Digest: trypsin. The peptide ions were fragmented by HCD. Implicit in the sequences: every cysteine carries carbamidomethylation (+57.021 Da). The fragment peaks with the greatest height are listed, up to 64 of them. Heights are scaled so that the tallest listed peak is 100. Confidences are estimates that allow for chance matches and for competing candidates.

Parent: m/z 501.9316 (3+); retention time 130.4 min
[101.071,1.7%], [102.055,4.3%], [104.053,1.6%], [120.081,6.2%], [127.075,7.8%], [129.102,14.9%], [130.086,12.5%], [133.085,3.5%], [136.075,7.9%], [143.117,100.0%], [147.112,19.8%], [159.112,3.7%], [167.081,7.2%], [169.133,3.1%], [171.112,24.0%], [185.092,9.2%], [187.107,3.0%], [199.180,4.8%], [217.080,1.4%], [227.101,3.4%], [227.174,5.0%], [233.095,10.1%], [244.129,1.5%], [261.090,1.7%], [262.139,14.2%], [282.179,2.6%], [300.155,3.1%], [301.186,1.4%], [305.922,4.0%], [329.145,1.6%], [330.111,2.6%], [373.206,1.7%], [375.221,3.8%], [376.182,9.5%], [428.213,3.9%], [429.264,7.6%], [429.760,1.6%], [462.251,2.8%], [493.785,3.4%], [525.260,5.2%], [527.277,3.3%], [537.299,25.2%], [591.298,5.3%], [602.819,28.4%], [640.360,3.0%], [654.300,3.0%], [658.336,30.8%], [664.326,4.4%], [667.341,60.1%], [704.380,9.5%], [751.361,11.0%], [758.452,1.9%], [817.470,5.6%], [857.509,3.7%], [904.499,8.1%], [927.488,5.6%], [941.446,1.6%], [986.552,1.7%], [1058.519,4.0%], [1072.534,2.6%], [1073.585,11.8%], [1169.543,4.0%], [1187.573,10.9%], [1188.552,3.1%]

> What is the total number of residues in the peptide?
13 amino acid residues.

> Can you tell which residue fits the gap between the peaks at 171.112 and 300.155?
The step is 129.043; glutamate (E) has residue mass 129.043 and matches it.

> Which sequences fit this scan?
* GIEMSEVRLNLDK (0.99)

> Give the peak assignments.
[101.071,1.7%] n/a, [102.055,4.3%] E immonium, [104.053,1.6%] M immonium, [120.081,6.2%] n/a, [127.075,7.8%] n/a, [129.102,14.9%] y1-H2O, [130.086,12.5%] y1-NH3, [133.085,3.5%] n/a, [136.075,7.9%] n/a, [143.117,100.0%] a2, [147.112,19.8%] y1, [159.112,3.7%] n/a, [167.081,7.2%] n/a, [169.133,3.1%] n/a, [171.112,24.0%] b2, [185.092,9.2%] n/a, [187.107,3.0%] n/a, [199.180,4.8%] n/a, [217.080,1.4%] SE internal, [227.101,3.4%] n/a, [227.174,5.0%] n/a, [233.095,10.1%] EM-CO internal, [244.129,1.5%] y2-H2O, [261.090,1.7%] EM internal, [262.139,14.2%] y2, [282.179,2.6%] n/a, [300.155,3.1%] b3, [301.186,1.4%] n/a, [305.922,4.0%] n/a, [329.145,1.6%] n/a, [330.111,2.6%] n/a, [373.206,1.7%] n/a, [375.221,3.8%] y3, [376.182,9.5%] n/a, [428.213,3.9%] n/a, [429.264,7.6%] y7(2+), [429.760,1.6%] n/a, [462.251,2.8%] n/a, [493.785,3.4%] y8(2+), [525.260,5.2%] n/a, [527.277,3.3%] n/a, [537.299,25.2%] y9(2+), [591.298,5.3%] n/a, [602.819,28.4%] y10(2+), [640.360,3.0%] n/a, [654.300,3.0%] n/a, [658.336,30.8%] y11-H2O(2+), [664.326,4.4%] n/a, [667.341,60.1%] y11(2+), [704.380,9.5%] n/a, [751.361,11.0%] n/a, [758.452,1.9%] y6, [817.470,5.6%] n/a, [857.509,3.7%] y7, [904.499,8.1%] n/a, [927.488,5.6%] n/a, [941.446,1.6%] n/a, [986.552,1.7%] y8, [1058.519,4.0%] n/a, [1072.534,2.6%] n/a, [1073.585,11.8%] y9, [1169.543,4.0%] n/a, [1187.573,10.9%] n/a, [1188.552,3.1%] n/a

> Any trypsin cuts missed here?
Number missed: 1, directly after R8.

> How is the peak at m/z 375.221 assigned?
What appears at m/z 375.221 is y3, namely the last 3 residues (LDK), charge 1+.